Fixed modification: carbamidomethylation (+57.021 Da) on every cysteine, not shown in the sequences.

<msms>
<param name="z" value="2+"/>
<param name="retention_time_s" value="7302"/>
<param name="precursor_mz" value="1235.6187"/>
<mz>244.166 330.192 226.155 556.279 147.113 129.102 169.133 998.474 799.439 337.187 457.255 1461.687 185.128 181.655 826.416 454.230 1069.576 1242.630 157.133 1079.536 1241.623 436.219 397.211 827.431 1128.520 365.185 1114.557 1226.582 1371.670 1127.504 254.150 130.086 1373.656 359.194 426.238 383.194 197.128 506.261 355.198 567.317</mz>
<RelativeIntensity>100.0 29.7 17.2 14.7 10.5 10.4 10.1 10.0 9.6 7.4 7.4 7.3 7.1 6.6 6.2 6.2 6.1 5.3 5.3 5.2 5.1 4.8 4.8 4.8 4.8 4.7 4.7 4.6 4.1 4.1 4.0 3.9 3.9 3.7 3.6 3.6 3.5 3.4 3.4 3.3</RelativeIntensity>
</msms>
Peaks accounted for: 147.113 = y1 +K, 244.166 = y2 +P, 359.194 = y3 +D, 506.261 = y4 +F, 799.439 = y7 +PPV, 1069.576 = y9 +RN, 1241.623 = y11 +GD, 185.128 = b2 +LA, 567.317 = b6, 129.102 = y1-H2O, 130.086 = y1-NH3, 226.155 = y2-H2O, 157.133 = a2, 169.133 = internal PV-CO, 197.128 = internal PV, 254.150 = internal GPV, 383.194 = internal EGPV, 397.211 = internal PVAE, 556.279 = internal PPVFD, 1242.630 = y11 iso1
Candidates: {"LAEGPVAESFVEGDRNPPVFDPK": "good"}
Elemental formula: C111H168N28O36
Precursor error: +2.1 ppm
Intensity explained: 63%
Backbone bonds with an ion: 9 of 22
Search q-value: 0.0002
Protein's organism: Mycobacterium tuberculosis
Observed mass: 2469.223 Da
Residues whose order the peaks leave open: L1-A2, E3-V6, A7-E12, G13-D14, R15-N16, P17-V19

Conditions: Sample organism: Mycobacterium tuberculosis H37Rv. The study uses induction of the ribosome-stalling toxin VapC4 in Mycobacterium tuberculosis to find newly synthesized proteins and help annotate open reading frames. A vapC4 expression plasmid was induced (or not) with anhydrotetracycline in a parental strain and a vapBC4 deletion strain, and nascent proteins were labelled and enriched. Protein digestion was performed with trypsin. The mass spectrometer was Orbitrap Eclipse.